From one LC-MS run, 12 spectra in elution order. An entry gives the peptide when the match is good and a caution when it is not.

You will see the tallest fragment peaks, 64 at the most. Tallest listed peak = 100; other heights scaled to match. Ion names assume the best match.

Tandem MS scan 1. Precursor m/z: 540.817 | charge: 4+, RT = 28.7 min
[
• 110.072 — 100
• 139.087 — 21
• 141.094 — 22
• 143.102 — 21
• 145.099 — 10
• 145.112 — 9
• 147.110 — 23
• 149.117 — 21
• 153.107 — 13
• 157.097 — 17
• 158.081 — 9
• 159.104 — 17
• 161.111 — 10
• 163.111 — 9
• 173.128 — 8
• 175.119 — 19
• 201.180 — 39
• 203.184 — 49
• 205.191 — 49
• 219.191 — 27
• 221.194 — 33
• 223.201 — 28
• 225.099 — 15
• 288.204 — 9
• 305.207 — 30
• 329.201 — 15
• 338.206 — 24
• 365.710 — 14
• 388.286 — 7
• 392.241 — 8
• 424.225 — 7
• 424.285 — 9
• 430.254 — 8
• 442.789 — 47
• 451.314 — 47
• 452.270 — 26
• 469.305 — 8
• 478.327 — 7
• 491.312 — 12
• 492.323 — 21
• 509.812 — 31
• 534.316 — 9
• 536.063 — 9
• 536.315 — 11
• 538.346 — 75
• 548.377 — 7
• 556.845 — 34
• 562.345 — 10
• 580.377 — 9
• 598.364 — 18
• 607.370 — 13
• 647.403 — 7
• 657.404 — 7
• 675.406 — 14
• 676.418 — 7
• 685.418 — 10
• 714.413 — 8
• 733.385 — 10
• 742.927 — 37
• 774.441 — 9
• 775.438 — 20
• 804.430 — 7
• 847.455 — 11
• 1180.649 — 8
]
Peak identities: 451.314 y1 +K[iTRAQ8plex], 538.346 y2 +S, 675.406 y3 +H, 338.206 y3(2+), 847.455 y5 +GD, 424.225 y5(2+), 452.270 b1 +[iTRAQ8plex]-F, 442.789 b2(2+) +K[iTRAQ8plex], 492.323 b3(2+) +V, 556.845 b4(2+) +E, 607.370 b5(2+) +T, 685.418 b7(2+) +VG, 742.927 b8(2+) +D, 657.404 y3-H2O, 329.201 y3-H2O(2+), 598.364 b5-H2O(2+), 676.418 b7-H2O(2+), 424.285 a1, 536.063 precursor-H2O(4+), 536.315 precursor-NH3(4+), 157.097 int(VG), 225.099 int(HS), 110.072 immonium H
Leading candidate: [iTRAQ8plex]-FK[iTRAQ8plex]VETVGDHSK[iTRAQ8plex] isolated at M+1, 99%
Calculated mass: 2158.2514 Da
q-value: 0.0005
Measured neutral mass: 2159.239 Da (M+1 peak)

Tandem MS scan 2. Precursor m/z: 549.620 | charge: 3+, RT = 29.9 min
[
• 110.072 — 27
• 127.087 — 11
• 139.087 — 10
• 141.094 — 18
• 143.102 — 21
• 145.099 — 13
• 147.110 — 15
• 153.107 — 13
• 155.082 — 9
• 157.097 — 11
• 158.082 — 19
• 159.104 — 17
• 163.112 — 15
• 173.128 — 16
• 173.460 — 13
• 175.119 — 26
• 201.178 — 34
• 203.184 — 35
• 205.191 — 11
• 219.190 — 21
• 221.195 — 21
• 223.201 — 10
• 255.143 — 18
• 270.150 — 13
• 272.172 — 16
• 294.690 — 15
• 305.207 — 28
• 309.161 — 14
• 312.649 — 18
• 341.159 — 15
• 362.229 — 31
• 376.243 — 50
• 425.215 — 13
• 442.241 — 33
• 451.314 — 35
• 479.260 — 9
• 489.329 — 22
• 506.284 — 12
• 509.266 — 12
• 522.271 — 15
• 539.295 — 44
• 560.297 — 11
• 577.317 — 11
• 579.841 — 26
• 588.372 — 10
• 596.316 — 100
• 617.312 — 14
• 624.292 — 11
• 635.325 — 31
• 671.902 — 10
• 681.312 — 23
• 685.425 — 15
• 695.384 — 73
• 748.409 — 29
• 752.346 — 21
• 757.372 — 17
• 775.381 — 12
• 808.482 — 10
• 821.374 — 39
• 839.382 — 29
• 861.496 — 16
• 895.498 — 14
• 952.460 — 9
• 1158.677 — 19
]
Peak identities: 175.119 y1 +R, 272.172 y2 +P, 442.241 y4 +P[Oxidation]G, 539.295 y5 +P, 270.150 y5(2+), 596.316 y6 +G, 695.384 y7 +V, 808.482 y8 +I, 895.498 y9 +S, 362.229 b1 +[iTRAQ8plex]-G, 509.266 b2 +M[Oxidation], 624.292 b3 +D, 681.312 b4 +G, 752.346 b5 +A, 839.382 b6 +S, 952.460 b7 +I, 255.143 y2-NH3, 425.215 y4-NH3, 522.271 y5-NH3, 560.297 b3-CH4SO, 821.374 b6-H2O, 127.087 int(GP-CO), 155.082 int(GP), 157.097 int(VG)
Leading candidate: [iTRAQ8plex]-GM[Oxidation]DGASIVGPP[Oxidation]GPR, 70%
Measured neutral mass: 1645.838 Da

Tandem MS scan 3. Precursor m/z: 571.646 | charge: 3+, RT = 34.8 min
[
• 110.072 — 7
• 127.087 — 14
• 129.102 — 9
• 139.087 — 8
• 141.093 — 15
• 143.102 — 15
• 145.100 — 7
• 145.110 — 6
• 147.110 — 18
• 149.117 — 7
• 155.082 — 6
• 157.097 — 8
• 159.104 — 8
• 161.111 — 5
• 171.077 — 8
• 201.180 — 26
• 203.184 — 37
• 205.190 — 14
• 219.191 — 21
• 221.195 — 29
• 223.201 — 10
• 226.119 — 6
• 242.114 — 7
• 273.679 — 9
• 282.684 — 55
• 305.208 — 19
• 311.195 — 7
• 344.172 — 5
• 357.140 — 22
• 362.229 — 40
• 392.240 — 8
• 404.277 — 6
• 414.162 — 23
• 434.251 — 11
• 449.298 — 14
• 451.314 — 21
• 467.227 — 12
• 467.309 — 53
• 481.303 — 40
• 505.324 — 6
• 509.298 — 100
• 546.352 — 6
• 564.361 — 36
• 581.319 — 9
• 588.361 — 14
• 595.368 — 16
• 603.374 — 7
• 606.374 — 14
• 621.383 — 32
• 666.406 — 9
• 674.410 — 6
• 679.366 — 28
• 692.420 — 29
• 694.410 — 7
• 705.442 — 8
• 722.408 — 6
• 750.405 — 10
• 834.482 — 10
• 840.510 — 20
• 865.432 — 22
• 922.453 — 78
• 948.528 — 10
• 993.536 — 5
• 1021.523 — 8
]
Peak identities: 451.314 y1 +K[iTRAQ8plex], 564.361 y2 +P[Oxidation], 282.684 y2(2+), 621.383 y3 +G, 311.195 y3(2+), 692.420 y4 +A, 362.229 b1 +[iTRAQ8plex]-G, 509.298 b2 +F, 679.366 b4 +P[Oxidation]G, 750.405 b5 +A, 865.432 b6 +D, 922.453 b7 +G, 1021.523 b8 +V, 546.352 y2-H2O, 603.374 y3-H2O, 674.410 y4-H2O, 481.303 a2, 722.408 a5, 129.102 int(GV-CO), 157.097 int(GV), 171.077 int(P[Oxidation]G), 242.114 int(P[Oxidation]GA), 357.140 int(P[Oxidation]GAD), 414.162 int(P[Oxidation]GADG)
Leading candidate: [iTRAQ8plex]-GFP[Oxidation]GADGVAGP[Oxidation]K[iTRAQ8plex], 75%
Measured neutral mass: 1711.916 Da

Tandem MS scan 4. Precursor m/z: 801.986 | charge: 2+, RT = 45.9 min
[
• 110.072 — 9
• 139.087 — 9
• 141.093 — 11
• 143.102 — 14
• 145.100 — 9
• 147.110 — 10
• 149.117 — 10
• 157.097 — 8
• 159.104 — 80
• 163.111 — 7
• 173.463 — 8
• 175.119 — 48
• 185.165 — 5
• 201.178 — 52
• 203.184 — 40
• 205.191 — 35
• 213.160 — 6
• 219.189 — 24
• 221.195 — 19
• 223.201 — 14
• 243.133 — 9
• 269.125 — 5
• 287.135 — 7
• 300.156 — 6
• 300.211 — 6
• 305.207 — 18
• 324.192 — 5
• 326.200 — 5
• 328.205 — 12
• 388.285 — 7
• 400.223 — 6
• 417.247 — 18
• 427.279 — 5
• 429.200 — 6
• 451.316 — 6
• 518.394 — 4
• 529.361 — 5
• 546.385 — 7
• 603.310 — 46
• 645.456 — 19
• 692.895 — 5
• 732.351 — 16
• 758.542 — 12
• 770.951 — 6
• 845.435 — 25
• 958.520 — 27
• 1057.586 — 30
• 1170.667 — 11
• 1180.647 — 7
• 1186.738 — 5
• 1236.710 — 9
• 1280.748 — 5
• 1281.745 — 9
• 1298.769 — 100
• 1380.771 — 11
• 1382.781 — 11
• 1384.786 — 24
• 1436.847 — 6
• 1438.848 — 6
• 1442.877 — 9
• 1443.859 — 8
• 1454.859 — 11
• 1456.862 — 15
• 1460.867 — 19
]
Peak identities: 175.119 y1 +R, 417.247 y3 +LE, 603.310 y5 +GE, 732.351 y6 +E, 845.435 y7 +L, 958.520 y8 +I, 1057.586 y9 +V, 1170.667 y10 +L, 546.385 b2 +[iTRAQ8plex]-KL, 645.456 b3 +V, 758.542 b4 +I, 1186.738 b8, 287.135 y2-NH3, 400.223 y3-NH3, 529.361 b2-NH3, 518.394 a2, 300.156 int(LEG), 429.200 int(LEGE)
Leading candidate: [iTRAQ8plex]-KLVILEGELER, 60%; else K[iTRAQ8plex]LVILEGELER, 35%
The site of the modification is ambiguous.
Measured neutral mass: 1601.957 Da

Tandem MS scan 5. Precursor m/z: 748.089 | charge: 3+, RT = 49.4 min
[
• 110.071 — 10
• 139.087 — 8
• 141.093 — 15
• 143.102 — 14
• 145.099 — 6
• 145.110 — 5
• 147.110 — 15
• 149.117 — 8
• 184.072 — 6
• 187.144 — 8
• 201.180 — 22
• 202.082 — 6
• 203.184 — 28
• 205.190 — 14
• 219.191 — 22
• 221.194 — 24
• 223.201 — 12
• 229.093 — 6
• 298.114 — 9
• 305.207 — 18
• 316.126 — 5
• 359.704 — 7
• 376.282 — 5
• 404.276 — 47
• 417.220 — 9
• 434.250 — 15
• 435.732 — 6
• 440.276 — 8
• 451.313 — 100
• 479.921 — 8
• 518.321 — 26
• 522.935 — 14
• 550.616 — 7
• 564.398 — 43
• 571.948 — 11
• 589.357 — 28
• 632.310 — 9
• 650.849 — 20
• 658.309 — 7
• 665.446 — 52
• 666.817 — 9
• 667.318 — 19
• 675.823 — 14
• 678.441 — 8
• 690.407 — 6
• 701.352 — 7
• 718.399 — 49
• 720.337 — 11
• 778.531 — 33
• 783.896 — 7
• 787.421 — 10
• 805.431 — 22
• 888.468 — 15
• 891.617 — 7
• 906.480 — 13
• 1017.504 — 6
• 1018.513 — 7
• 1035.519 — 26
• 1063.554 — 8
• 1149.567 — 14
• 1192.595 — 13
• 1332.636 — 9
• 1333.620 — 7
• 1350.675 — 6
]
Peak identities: 451.313 y1 +K[iTRAQ8plex], 564.398 y2 +I, 665.446 y3 +T, 778.531 y4 +L, 891.617 y5 +L, 404.276 b1 +[iTRAQ8plex]-V, 518.321 b2 +N, 589.357 b3 +A, 718.399 b4 +E, 805.431 b5 +S, 906.480 b6 +T, 1035.519 b7 +E, 1149.567 b8 +N, 787.421 b5-H2O, 888.468 b6-H2O, 1017.504 b7-H2O, 1332.636 b10-H2O, 1333.620 b10-NH3, 376.282 a1, 690.407 a4, 184.072 int(NS-H2O), 202.082 int(NS), 229.093 int(NN), 298.114 int(NNS-H2O), 316.126 int(NNS), 1018.513 b7-H2O 13C
Leading candidate: [iTRAQ8plex]-VNAESTENNSLLTIK[iTRAQ8plex] isolated at M+1, 99%
Calculated mass: 2240.2473 Da
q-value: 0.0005
Measured neutral mass: 2241.245 Da (M+1 peak)

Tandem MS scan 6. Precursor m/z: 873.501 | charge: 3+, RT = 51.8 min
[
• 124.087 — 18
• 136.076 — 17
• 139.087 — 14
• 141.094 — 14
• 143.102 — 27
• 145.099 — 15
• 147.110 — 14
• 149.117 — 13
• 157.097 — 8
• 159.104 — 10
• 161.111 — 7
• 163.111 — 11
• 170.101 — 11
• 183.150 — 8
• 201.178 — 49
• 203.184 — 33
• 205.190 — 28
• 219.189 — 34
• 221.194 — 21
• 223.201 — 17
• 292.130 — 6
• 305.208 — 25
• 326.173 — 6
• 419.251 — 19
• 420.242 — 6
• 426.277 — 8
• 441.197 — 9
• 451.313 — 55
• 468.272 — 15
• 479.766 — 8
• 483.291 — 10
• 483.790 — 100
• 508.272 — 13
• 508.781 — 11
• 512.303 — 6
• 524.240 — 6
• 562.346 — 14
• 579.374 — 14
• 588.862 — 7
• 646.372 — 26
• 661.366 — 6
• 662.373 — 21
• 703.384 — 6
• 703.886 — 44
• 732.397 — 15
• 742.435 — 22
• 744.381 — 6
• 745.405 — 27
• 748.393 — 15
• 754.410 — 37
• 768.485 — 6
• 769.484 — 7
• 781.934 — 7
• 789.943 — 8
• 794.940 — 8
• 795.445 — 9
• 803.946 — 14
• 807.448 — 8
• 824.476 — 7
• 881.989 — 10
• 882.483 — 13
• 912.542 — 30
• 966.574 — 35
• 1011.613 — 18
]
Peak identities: 451.313 y1 +K[iTRAQ8plex], 579.374 y2 +Q, 742.435 y3 +Y, 912.542 y5 +GL, 1011.613 y6 +V, 419.251 b1 +[iTRAQ8plex]-N, 426.277 b2(2+) +K[iTRAQ8plex], 966.574 b3 +D, 483.790 b3(2+), 588.862 b5(2+) +PL, 646.372 b6(2+) +N[Deamidated], 703.886 b7(2+) +D, 754.410 b8(2+) +T, 803.946 b9(2+) +V, 881.989 b11(2+) +VG, 562.346 y2-NH3, 745.405 b8-H2O(2+), 794.940 b9-H2O(2+), 157.097 int(VG), 292.130 int(YQ), 441.197 int(DPLN[Deamidated]), 136.076 immonium Y, 795.445 b9-H2O(2+) 13C
Leading candidate: [iTRAQ8plex]-NK[iTRAQ8plex]DPLN[Deamidated]DTVVGLYQK[iTRAQ8plex] isolated at M+1, 90%
Calculated mass: 2616.4891 Da
Measured neutral mass: 2617.481 Da (M+1 peak)

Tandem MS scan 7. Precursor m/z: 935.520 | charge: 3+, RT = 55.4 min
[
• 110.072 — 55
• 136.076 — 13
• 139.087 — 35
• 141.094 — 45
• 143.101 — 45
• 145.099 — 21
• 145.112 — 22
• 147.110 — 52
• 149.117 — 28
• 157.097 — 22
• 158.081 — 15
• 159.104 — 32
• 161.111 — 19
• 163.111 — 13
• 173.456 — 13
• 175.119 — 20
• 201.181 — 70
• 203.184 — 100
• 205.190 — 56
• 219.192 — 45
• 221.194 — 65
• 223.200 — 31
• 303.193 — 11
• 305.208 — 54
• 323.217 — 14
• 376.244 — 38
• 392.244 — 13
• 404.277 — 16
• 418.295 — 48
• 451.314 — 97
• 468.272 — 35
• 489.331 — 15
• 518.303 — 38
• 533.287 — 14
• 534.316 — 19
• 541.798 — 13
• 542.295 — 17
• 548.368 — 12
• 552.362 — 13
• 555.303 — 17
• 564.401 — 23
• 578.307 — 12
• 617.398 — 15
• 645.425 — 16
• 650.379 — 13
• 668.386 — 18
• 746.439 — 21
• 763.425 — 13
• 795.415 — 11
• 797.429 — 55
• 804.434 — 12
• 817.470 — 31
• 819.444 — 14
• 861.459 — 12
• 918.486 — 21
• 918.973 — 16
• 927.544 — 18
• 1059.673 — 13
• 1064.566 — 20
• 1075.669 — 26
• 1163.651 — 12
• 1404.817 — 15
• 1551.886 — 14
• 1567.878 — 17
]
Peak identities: 451.314 y1 +K[iTRAQ8plex], 564.401 y2 +L, 392.244 b1 +[iTRAQ8plex]-S, 578.307 b3 +GE, 534.316 b5(2+) +GK[iTRAQ8plex], 804.434 b11(2+), 918.486 b13(2+) +LD, 795.415 b11-H2O(2+)
Leading candidate: [iTRAQ8plex]-SGEGK[iTRAQ8plex]PEGAGELDFSGLLK[iTRAQ8plex] isolated at M+1, 80%
Measured neutral mass: 2803.538 Da (M+1 peak)

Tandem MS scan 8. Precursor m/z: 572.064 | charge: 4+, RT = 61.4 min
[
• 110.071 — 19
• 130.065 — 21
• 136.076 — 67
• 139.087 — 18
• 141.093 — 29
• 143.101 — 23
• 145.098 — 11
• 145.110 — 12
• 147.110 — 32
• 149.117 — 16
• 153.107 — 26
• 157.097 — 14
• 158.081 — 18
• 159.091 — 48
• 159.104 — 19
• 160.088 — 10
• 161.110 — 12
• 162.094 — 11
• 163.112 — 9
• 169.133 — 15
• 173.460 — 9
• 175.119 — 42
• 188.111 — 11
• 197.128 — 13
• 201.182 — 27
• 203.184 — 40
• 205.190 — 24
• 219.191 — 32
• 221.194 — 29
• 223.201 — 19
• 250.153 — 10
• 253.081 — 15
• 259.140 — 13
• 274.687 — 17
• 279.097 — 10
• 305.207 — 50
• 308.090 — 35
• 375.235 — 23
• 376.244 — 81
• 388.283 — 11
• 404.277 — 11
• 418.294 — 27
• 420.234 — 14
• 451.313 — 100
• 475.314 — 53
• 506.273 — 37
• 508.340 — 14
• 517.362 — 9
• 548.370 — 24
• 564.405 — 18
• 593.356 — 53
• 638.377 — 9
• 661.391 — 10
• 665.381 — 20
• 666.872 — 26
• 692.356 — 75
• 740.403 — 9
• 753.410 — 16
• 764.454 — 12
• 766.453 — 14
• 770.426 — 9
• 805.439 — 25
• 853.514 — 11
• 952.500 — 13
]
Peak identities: 175.119 y1 +R, 375.235 y3 +VT, 506.273 y4 +M, 692.356 y5 +W, 805.439 y6 +L, 952.500 y7 +F, 376.244 b1 +[iTRAQ8plex]-A, 475.314 b2 +V, 638.377 b3 +Y, 753.410 b4 +D, 593.356 b5(2+) +K[iTRAQ8plex], 666.872 b6(2+) +M[Oxidation], 740.403 b7(2+) +F, 259.140 y2-NH3, 136.076 immonium Y, 159.091 immonium W
Leading candidate: [iTRAQ8plex]-AVYDK[iTRAQ8plex]M[Oxidation]FLWMVTR isolated at M+1, 99%
Calculated mass: 2283.2369 Da
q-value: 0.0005
Measured neutral mass: 2284.227 Da (M+1 peak)

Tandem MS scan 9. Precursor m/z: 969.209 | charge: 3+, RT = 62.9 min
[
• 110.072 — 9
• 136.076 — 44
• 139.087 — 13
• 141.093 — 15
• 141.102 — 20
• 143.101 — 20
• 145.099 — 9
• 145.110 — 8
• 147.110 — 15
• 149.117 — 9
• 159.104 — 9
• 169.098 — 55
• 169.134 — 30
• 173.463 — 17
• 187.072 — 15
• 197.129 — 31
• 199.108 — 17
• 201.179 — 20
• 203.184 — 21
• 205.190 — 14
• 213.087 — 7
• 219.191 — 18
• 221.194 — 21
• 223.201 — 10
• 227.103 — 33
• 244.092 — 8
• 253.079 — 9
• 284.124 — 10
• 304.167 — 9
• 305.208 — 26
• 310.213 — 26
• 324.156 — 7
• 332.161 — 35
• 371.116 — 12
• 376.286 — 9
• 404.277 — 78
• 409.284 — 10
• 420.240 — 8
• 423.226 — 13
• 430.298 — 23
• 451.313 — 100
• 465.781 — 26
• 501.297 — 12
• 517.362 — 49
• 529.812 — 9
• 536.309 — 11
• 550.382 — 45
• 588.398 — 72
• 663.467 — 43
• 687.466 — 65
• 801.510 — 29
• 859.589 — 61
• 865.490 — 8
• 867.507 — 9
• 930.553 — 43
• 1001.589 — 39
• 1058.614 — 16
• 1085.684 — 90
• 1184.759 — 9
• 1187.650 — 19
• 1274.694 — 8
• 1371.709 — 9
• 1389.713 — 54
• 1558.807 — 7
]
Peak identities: 451.313 y1 +K[iTRAQ8plex], 550.382 y2 +V, 663.467 y3 +L, 859.589 y5 +PV, 430.298 y5(2+), 1085.684 y7 +PE, 1184.759 y8 +V, 404.277 b1 +[iTRAQ8plex]-V, 517.362 b2 +L, 588.398 b3 +A, 687.466 b4 +V, 801.510 b5 +N, 930.553 b6 +E, 1001.589 b7 +A, 1058.614 b8 +G, 1187.650 b9 +E, 1274.694 b10 +S, 1389.713 b11 +D, 1371.709 b11-H2O, 376.286 a1, 141.102 int(PA-CO), 169.098 int(PA), 169.134 int(VP-CO), 187.072 int(GE), 197.129 int(VP), 199.108 int(PE-CO), 213.087 int(DP), 227.103 int(PE), 244.092 int(NE), 284.124 int(DPA), 310.213 int(PVL), 324.156 int(PEP), 332.161 int(PAY), 536.309 int(PEPVL), 136.076 immonium Y
Leading candidate: [iTRAQ8plex]-VLAVNEAGESDPAYVPEPVLVK[iTRAQ8plex] isolated at M+1, 99%
Calculated mass: 2903.6105 Da
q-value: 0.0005
Measured neutral mass: 2904.605 Da (M+1 peak)

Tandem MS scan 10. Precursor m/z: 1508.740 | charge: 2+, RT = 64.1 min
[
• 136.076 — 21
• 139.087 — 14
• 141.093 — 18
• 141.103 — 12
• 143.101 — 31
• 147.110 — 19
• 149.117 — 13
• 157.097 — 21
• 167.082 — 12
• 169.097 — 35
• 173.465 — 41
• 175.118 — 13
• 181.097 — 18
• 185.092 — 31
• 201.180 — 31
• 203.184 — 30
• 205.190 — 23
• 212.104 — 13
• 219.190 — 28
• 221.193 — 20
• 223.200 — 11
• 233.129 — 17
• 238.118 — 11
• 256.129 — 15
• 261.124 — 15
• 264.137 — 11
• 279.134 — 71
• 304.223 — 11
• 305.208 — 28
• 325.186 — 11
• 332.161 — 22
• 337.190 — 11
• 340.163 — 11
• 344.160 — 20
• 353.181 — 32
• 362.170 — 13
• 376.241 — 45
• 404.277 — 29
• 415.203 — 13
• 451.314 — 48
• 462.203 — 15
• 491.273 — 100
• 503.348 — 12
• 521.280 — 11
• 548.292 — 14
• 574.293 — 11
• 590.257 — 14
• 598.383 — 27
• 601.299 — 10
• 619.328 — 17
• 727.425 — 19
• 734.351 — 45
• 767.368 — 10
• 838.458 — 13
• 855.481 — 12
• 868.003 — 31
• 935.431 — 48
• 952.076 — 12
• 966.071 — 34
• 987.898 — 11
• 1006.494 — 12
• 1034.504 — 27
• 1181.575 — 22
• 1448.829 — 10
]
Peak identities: 451.314 y1 +K[iTRAQ8plex], 598.383 y2 +F, 727.425 y3 +E, 855.481 y4 +Q, 376.241 b1 +[iTRAQ8plex]-A, 491.273 b2 +D, 548.292 b3 +G, 619.328 b4 +A, 734.351 b5 +N[Deamidated], 935.431 b7 +SN, 1034.504 b8 +V, 1181.575 b9 +F, 838.458 y4-NH3, 305.208 tag ion
Leading candidate: [iTRAQ8plex]-ADGAN[Deamidated]SNVFSM[Oxidation]FEQTQIQEFK[iTRAQ8plex], 95%
Calculated mass: 3015.4745 Da
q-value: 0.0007
Measured neutral mass: 3015.465 Da

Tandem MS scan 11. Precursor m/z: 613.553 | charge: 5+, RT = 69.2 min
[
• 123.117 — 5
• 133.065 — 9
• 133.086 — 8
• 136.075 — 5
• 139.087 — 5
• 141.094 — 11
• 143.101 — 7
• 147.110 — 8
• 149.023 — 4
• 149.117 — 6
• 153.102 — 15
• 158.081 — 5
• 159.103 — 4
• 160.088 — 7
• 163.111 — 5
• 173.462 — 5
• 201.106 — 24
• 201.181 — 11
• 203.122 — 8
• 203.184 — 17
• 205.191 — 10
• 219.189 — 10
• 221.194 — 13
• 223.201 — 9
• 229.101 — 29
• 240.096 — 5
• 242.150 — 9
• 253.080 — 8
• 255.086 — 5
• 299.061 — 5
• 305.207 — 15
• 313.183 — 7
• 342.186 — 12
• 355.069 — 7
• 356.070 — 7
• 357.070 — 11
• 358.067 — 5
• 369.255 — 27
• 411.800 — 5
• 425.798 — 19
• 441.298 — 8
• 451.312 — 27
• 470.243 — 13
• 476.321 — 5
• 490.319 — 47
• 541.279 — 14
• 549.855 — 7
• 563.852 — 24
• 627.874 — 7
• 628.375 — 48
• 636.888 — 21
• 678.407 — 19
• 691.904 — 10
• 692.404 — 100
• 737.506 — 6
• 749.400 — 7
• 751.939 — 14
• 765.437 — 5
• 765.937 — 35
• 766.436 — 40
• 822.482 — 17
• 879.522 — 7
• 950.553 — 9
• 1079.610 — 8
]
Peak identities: 451.312 y1 +K[iTRAQ8plex], 766.436 y4 +SNN, 879.522 y5 +I, 950.553 y6 +A, 737.506 b1 +[iTRAQ8plex]-K[iTRAQ8plex], 369.255 b1(2+), 425.798 b2(2+) +I, 490.319 b3(2+) +E, 563.852 b4(2+) +F, 628.375 b5(2+) +E, 692.404 b6(2+) +Q, 765.937 b7(2+) +F, 822.482 b8(2+) +L, 749.400 y4-NH3, 201.106 int(PM-CO), 229.101 int(PM), 242.150 int(LQ), 313.183 int(LQA), 470.243 int(PMLQ), 541.279 int(PMLQA)
Leading candidate: [iTRAQ8plex]-K[iTRAQ8plex]IEFEQFLPMLQAISNNK[iTRAQ8plex] isolated at M+1, 90%; else [iTRAQ8plex]-K[iTRAQ8plex]IEFEQFLPMLQ[Deamidated]AISNNK[iTRAQ8plex], 10%
Either deamidation, or the instrument picked a heavier isotope.
Calculated mass: 3061.7402 Da
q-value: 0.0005
Measured neutral mass: 3062.729 Da (M+1 peak)

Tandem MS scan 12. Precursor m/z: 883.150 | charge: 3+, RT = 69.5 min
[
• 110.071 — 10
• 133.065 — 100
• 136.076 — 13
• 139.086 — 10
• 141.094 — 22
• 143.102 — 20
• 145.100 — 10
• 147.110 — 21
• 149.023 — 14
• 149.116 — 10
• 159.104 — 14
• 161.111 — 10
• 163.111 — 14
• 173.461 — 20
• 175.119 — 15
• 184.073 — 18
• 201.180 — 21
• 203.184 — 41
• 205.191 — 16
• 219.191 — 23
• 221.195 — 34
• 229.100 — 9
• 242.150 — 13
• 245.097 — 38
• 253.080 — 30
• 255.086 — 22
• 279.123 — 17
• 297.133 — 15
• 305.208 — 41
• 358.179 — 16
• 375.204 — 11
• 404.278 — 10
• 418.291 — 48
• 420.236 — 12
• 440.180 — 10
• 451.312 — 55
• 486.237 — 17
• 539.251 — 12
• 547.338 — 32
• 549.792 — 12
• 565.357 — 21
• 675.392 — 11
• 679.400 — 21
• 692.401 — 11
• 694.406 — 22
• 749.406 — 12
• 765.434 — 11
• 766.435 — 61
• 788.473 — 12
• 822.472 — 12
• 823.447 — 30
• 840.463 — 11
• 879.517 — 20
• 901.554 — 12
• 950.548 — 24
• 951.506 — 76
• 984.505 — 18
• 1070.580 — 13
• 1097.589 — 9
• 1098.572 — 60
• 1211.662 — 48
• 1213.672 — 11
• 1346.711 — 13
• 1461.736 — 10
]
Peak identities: 451.312 y1 +K[iTRAQ8plex], 565.357 y2 +N, 679.400 y3 +N, 766.435 y4 +S, 879.517 y5 +I, 950.548 y6 +A, 418.291 b1 +[iTRAQ8plex]-I, 547.338 b2 +E, 694.406 b3 +F, 823.447 b4 +E, 951.506 b5 +Q, 1098.572 b6 +F, 1211.662 b7 +L, 749.406 y4-NH3, 375.204 y4-NH3(2+), 1070.580 a6, 358.179 int(LPM[Oxidation]), 486.237 int(PM[Oxidation]LQ)
Leading candidate: [iTRAQ8plex]-IEFEQFLPM[Oxidation]LQAISNNK[iTRAQ8plex] isolated at M+1, 75%; else [iTRAQ8plex]-IEFEQFLP[Oxidation]MLQAISNNK[iTRAQ8plex] isolated at M+1, 20%
The site of the modification is ambiguous.
Measured neutral mass: 2646.428 Da (M+1 peak)

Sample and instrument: The sample comes from Sus scrofa domesticus. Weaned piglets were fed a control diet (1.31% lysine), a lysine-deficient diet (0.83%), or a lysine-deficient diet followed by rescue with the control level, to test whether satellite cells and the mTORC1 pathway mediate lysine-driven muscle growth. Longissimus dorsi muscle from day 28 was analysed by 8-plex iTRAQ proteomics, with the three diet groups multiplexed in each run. Sample details: run type: fraction series; strain: Duroc x Landrace x Large White crossbred; material: longissimus dorsi skeletal muscle; multiplexed diets: control (1.31% lysine), lysine deficiency (0.83% lysine), lysine rescue, pooled reference; fraction: 12. Enzymatic digestion was performed using trypsin. These are HCD spectra acquired on Orbitrap Fusion.